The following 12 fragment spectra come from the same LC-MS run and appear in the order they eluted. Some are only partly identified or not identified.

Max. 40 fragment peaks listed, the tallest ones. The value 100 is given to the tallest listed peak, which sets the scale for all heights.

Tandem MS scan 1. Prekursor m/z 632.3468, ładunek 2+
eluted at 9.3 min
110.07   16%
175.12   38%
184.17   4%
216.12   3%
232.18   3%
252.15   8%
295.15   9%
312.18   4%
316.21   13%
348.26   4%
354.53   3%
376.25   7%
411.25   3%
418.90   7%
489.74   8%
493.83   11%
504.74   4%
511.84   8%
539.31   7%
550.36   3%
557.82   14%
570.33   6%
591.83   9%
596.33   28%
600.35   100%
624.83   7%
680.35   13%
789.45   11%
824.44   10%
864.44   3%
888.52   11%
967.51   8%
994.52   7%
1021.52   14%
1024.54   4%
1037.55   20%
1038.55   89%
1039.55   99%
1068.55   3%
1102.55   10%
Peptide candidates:
1) [TMTpro]-ATTM[Oxidation]QVHR (fairly confident)
Modified residues: a TMTpro tag on the N-terminus and oxidation on M4; Theoretical neutral mass: 1262.6726 Da; Mass error: +5.1 ppm; Bonds covered: 5 of 7; Species: Mus musculus; Neutral mass: 1262.679 Da
Identified fragments:
mz,ion
110.07,immonium H
175.12,y1
295.15,y2-NH3
312.18,y2
348.26,a1
376.25,b1
411.25,y3
539.31,y4
550.36,a3
600.35,precursor-CH4SO^2+
789.45,b5-CH4SO
824.44,y7-CH4SO
888.52,b6-CH4SO

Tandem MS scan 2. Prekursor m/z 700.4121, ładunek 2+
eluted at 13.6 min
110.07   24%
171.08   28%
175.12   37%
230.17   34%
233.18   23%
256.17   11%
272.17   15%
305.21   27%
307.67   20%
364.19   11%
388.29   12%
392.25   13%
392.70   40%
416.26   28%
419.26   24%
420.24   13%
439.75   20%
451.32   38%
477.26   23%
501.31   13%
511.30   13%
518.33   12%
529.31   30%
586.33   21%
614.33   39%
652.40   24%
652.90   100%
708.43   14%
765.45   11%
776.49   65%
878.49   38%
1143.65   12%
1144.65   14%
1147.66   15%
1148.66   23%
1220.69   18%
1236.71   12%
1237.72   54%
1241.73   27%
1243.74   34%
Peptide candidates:
1) [TMTpro]-NVSSEQK[TMTpro] (fairly confident)
Modified residues: a TMTpro tag on the N-terminus and a TMTpro tag on K7; Theoretical neutral mass: 1398.7964 Da; Mass error: +9.5 ppm; Bonds covered: 4 of 6; Species: Mus musculus; Neutral mass: 1398.810 Da
Identified fragments:
mz,ion
305.21,tag ion
419.26,b1
451.32,y1
518.33,b2
708.43,y3

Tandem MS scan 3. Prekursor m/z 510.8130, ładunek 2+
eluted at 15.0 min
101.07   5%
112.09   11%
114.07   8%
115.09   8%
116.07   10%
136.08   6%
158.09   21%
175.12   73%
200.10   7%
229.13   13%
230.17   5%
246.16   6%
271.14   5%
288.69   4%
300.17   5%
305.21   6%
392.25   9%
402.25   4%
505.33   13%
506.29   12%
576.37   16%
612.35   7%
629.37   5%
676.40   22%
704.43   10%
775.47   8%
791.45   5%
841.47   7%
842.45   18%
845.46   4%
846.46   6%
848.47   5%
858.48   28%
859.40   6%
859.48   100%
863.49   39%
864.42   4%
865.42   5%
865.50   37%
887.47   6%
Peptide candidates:
1) [TMTpro]-SLAQAAR (leaning)
2) [TMTpro]-SNLGVAR (doubtful)
Neutral mass: 1019.611 Da
Identified fragments, assuming the first:
mz,ion
101.07,immonium Q
112.09,immonium R-NH3
158.09,y1-NH3
175.12,y1
229.13,y2-NH3
246.16,y2
271.14,internal-AQA
300.17,y3-NH3
305.21,tag ion
392.25,b1
505.33,b2
576.37,b3
612.35,y6-NH3
629.37,y6
704.43,b4
775.47,b5

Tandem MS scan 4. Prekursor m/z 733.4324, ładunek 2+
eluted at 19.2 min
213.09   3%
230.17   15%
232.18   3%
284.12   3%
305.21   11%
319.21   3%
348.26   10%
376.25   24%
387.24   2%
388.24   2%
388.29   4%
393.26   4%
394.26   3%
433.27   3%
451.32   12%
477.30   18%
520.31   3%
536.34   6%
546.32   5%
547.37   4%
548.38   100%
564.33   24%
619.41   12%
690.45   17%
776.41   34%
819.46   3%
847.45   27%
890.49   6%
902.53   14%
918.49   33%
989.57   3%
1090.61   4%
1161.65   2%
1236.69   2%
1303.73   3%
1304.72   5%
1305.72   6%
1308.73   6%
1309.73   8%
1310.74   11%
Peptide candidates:
1) [TMTpro]-ATSPDAAPK[TMTpro] (confident)
Modified residues: a TMTpro tag on the N-terminus and a TMTpro tag on K9; Theoretical neutral mass: 1464.8433 Da; Mass error: +4.7 ppm; Bonds covered: 7 of 8; Species: Mus musculus; Neutral mass: 1464.850 Da
Identified fragments:
mz,ion
213.09,internal-PD
284.12,internal-PDA
305.21,tag ion
348.26,a1
376.25,b1
451.32,y1
477.30,b2
536.34,a3
546.32,b3-H2O
548.38,y2
564.33,b3
619.41,y3
690.45,y4
776.41,b5
819.46,a6
847.45,b6
890.49,a7
902.53,y6
918.49,b7
989.57,y7
1090.61,y8

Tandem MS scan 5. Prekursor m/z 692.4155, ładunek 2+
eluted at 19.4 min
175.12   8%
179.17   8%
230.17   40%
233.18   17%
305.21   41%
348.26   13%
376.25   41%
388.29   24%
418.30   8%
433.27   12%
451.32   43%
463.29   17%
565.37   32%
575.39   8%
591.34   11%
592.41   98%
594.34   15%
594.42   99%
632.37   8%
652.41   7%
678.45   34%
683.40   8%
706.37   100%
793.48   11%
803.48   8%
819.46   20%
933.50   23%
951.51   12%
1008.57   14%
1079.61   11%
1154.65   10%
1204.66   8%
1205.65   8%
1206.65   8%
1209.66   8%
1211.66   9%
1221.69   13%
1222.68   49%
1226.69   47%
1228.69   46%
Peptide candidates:
1) [TMTpro]-ASQDINK[TMTpro] (fairly confident)
Modified residues: a TMTpro tag on the N-terminus and a TMTpro tag on K7; Theoretical neutral mass: 1382.8015 Da; Mass error: +10.8 ppm; Bonds covered: 6 of 6; Neutral mass: 1382.816 Da
Identified fragments:
mz,ion
305.21,tag ion
348.26,a1
376.25,b1
451.32,y1
463.29,b2
565.37,y2
591.34,b3
678.45,y3
683.40,precursor-H2O^2+
706.37,b4
793.48,y4
819.46,b5
933.50,b6
1008.57,y6

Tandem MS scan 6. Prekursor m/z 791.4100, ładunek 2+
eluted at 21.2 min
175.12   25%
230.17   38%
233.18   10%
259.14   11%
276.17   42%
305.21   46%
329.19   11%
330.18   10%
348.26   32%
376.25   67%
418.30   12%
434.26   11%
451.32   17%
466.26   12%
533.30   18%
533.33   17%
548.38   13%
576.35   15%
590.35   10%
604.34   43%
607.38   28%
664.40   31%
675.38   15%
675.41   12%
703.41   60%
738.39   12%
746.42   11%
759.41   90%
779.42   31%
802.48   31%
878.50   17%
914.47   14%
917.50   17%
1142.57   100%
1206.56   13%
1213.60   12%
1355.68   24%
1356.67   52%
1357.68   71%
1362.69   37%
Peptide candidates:
1) [TMTpro]-APMAAQGM[Oxidation]VETR (confident)
Modified residues: a TMTpro tag on the N-terminus and oxidation on M8; Theoretical neutral mass: 1580.7975 Da; Mass error: +5.0 ppm; Bonds covered: 6 of 11; Species: Mus musculus; Neutral mass: 1580.805 Da
Identified fragments:
mz,ion
175.12,y1
259.14,y2-NH3
276.17,y2
305.21,tag ion
348.26,a1
376.25,b1
576.35,a3
604.34,b3
675.38,b4
746.42,b5
759.41,precursor-CH4SO^2+
914.47,b7-NH3
1142.57,y11-CH4SO
1206.56,y11

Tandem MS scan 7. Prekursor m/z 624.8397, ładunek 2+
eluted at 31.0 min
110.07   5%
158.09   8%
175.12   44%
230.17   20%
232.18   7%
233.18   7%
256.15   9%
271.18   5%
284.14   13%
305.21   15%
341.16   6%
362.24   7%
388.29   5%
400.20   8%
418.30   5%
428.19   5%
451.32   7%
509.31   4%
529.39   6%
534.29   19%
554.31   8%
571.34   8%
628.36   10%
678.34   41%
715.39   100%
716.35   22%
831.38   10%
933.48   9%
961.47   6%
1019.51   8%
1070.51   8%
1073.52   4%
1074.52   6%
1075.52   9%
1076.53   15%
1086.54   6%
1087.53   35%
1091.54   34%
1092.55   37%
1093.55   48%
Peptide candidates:
1) [TMTpro]-GGDSGPWIR (confident)
Modified residues: a TMTpro tag on the N-terminus; Theoretical neutral mass: 1247.6583 Da; Mass error: +5.2 ppm; Bonds covered: 6 of 8; Species: Mus musculus; Neutral mass: 1247.665 Da
Identified fragments:
mz,ion
158.09,y1-NH3
175.12,y1
256.15,internal-PW-CO
271.18,y2-NH3
284.14,internal-PW
305.21,tag ion
341.16,internal-GPW
362.24,b1
428.19,internal-SGPW
534.29,b3
554.31,y4-NH3
571.34,y4
628.36,y5
678.34,b5
715.39,y6
933.48,a7
961.47,b7

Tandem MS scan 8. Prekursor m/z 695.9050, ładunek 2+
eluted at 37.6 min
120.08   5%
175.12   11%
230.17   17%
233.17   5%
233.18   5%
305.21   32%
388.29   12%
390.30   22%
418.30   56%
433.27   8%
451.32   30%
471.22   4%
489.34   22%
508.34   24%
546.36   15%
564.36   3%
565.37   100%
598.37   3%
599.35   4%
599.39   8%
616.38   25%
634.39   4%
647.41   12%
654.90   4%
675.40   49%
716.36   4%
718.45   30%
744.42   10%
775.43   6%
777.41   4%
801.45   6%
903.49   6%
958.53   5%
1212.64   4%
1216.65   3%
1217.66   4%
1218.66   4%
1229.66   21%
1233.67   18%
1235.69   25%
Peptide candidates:
1) [TMTpro]-QLNDQLISR (fairly confident)
Modified residues: a TMTpro tag on the N-terminus; Theoretical neutral mass: 1389.7901 Da; Mass error: +3.9 ppm; Bonds covered: 5 of 8; Species: Mus musculus; Neutral mass: 1389.795 Da
Identified fragments:
mz,ion
175.12,y1
305.21,tag ion
433.27,b1
546.36,b2
598.37,y5-H2O
599.35,y5-NH3
616.38,y5
775.43,b4
903.49,b5
958.53,y8

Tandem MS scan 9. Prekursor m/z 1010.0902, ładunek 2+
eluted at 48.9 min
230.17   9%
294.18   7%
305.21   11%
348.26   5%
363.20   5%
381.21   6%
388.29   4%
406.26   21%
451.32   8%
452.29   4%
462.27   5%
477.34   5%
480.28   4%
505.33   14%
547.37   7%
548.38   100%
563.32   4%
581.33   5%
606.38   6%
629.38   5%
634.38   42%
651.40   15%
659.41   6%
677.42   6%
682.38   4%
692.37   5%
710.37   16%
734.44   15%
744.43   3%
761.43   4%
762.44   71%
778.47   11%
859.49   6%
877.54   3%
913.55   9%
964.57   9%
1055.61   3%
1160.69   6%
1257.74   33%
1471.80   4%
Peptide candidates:
1) [TMTpro]-TVEQPPVSVTEPK[TMTpro] (confident)
Modified residues: a TMTpro tag on the N-terminus and a TMTpro tag on K13; Theoretical neutral mass: 2018.1545 Da; Mass error: +5.6 ppm; Bonds covered: 11 of 12; Species: Mus musculus; Neutral mass: 2018.166 Da
Identified fragments:
mz,ion
294.18,internal-PPV
305.21,tag ion
381.21,internal-PPVS
406.26,b1
451.32,y1
477.34,a2
480.28,internal-PPVSV
505.33,b2
548.38,y2
581.33,internal-PPVSVT
606.38,a3
629.38,y9^2+
634.38,b3
659.41,y3-H2O
677.42,y3
734.44,a4
744.43,b4-H2O
761.43,y4-NH3
762.44,b4
778.47,y4
859.49,b5
877.54,y5
964.57,y6
1055.61,b7
1160.69,y8
1257.74,y9
1471.80,b11

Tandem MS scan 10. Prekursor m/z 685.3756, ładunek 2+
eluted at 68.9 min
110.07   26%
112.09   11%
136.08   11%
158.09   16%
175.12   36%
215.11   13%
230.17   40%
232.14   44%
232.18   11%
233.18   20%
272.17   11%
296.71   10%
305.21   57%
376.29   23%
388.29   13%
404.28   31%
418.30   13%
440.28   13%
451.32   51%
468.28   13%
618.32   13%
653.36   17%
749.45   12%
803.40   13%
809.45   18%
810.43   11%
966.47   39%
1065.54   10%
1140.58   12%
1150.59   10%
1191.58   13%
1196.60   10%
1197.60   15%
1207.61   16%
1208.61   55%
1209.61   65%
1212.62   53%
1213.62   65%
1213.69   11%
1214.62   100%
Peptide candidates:
1) [TMTpro]-VYGQGLSEGR (confident)
Modified residues: a TMTpro tag on the N-terminus; Theoretical neutral mass: 1368.7322 Da; Mass error: +3.2 ppm; Bonds covered: 6 of 9; Species: Mus musculus; Neutral mass: 1368.737 Da
Identified fragments:
mz,ion
112.09,immonium R-NH3
136.08,immonium Y
158.09,y1-NH3
175.12,y1
215.11,y2-NH3
232.14,y2
305.21,tag ion
376.29,a1
404.28,b1
618.32,y6
803.40,y8
809.45,b5
966.47,y9

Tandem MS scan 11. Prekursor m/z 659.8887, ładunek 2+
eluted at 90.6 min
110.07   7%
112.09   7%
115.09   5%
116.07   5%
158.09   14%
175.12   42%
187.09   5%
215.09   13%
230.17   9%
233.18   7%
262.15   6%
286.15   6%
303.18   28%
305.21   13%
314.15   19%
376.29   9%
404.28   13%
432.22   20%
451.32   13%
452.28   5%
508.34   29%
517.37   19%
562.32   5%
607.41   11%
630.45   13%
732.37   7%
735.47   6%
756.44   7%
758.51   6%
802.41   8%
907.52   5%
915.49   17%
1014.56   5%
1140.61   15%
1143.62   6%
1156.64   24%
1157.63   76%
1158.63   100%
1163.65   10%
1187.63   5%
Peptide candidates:
1) [TMTpro]-VLLQEEGAR (confident)
Modified residues: a TMTpro tag on the N-terminus; Theoretical neutral mass: 1317.7577 Da; Mass error: +3.9 ppm; Bonds covered: 7 of 8; Species: Mus musculus; Neutral mass: 1317.763 Da
Identified fragments:
mz,ion
112.09,immonium R-NH3
158.09,y1-NH3
175.12,y1
286.15,y3-NH3
303.18,y3
305.21,tag ion
376.29,a1
404.28,b1
432.22,y4
517.37,b2
630.45,b3
758.51,b4
802.41,y7
915.49,y8

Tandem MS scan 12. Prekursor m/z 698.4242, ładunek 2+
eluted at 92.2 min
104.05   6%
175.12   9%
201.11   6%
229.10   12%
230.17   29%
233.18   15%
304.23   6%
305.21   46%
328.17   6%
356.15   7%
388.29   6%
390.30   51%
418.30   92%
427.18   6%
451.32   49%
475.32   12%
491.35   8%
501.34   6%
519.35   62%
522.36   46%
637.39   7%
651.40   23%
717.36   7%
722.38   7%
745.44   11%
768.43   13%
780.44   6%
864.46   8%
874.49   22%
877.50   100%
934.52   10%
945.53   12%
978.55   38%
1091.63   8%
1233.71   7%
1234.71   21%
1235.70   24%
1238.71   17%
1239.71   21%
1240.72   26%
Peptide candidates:
1) [TMTpro]-ITPEEAK[TMTpro] (confident)
Modified residues: a TMTpro tag on the N-terminus and a TMTpro tag on K7; Theoretical neutral mass: 1394.8266 Da; Mass error: +5.2 ppm; Bonds covered: 6 of 6; Neutral mass: 1394.834 Da
Identified fragments:
mz,ion
305.21,tag ion
356.15,internal-PEE
390.30,a1
418.30,b1
427.18,internal-PEEA
451.32,y1
491.35,a2
501.34,b2-H2O
519.35,b2
522.36,y2
651.40,y3
745.44,b4
780.44,y4
874.49,b5
877.50,y5
945.53,b6
978.55,y6

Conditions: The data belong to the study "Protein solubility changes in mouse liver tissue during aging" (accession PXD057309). The sample is from Mus musculus. The study examines how protein solubility changes in mouse liver with age, profiling soluble and insoluble (insolubilome) protein fractions. Liver tissue fractions from mice of different ages were TMT 18-plex labelled, pooled and fractionated, so each run holds all conditions. Conditions of this sample: run type: fraction series; material: liver; fraction: 31. Proteins were cut into peptides with trypsin. Instrument: Orbitrap Exploris 480, HCD.